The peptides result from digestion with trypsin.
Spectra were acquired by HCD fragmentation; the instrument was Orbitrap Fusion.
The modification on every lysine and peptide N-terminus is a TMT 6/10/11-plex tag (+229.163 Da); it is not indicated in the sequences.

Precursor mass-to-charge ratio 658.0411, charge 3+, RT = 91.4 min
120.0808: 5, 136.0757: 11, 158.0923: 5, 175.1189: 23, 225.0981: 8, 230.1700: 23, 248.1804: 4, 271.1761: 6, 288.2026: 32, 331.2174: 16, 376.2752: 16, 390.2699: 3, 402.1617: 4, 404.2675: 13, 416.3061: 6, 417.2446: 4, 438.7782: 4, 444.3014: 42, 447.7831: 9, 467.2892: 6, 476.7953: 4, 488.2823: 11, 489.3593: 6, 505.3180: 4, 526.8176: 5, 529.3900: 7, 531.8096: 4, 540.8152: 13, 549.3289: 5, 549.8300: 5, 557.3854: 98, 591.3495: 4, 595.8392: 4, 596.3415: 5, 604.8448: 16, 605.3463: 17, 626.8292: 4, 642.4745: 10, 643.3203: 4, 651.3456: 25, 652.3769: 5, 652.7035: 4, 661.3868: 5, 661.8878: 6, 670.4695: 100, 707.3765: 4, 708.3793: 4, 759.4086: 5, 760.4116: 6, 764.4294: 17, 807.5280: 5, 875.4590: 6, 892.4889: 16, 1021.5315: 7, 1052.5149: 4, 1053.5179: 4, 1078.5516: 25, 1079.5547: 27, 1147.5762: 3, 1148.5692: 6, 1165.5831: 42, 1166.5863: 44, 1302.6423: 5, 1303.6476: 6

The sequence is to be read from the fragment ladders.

With m/z 658.0411 and charge 3+, the precursor has a neutral mass of 1971.101 Da.

Stepping through the y ions from the C-terminus, beginning from water plus a proton (19.018):
y1 175.1189: +156.1011 = R
y2 288.2026: +113.0837 = L/I
y3 417.2446: +129.0420 = E
y4 488.2823: +71.0377 = A
y5 651.3456: +163.0633 = Y
y6 764.4294: +113.0838 = L/I
y7 892.4889: +128.0595 = Q
y8 1021.5315: +129.0426 = E
y9 1078.5516: +57.0201 = G
y10 1165.5831: +87.0315 = S
y11 1302.6423: +137.0592 = H
Intact peptide (MH+) less the final y ion: 669.47 = unidentified residues

b series, N-terminal residue first, counted from a proton (1.007):
b1 331.2174: +330.2101 = T with the terminal +229.16
b2 444.3014: +113.0840 = L/I
b3 557.3854: +113.0840 = L/I
b4 670.4695: +113.0841 = L/I
b5 807.5280: +137.0585 = H

With a calculated mass of 1971.099 Da, TILLHSGEQLYAELR is the matched peptide. These steps cannot tell L from I.

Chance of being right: 0.99
Labelled peaks: immonium Y at 136.0757; y1-NH3+ at 158.0923; y1+ at 175.1189; internal-HS at 225.0981; tag ion at 230.1700; y2-NH3+ at 271.1761; y2+ at 288.2026; b1+ at 331.2174; internal-SGEQ at 402.1617; b5++ at 404.2675; a2+ at 416.3061; y3+ at 417.2446; b6-H2O++ at 438.7782; b2+ at 444.3014; b6++ at 447.7831; b7-H2O++ at 467.2892; y4+ at 488.2823; a3+ at 529.3900; b8-H2O++ at 531.8096; b8++ at 540.8152; b3+ at 557.3854; b9-H2O++ at 595.8392; b9-H2O++ iso1 at 596.3415; b9++ at 604.8448; b9++ iso1 at 605.3463; a4+ at 642.4745; y5+ at 651.3456; b10++ at 661.3868; b10++ iso1 at 661.8878; b4+ at 670.4695; y6+ at 764.4294; b5+ at 807.5280; y7-NH3+ at 875.4590; y7+ at 892.4889; y8+ at 1021.5315; y9+ at 1078.5516; y9+ iso1 at 1079.5547; y10-H2O+ at 1147.5762; y10+ at 1165.5831; y10+ iso1 at 1166.5863; y11+ at 1302.6423; y11+ iso1 at 1303.6476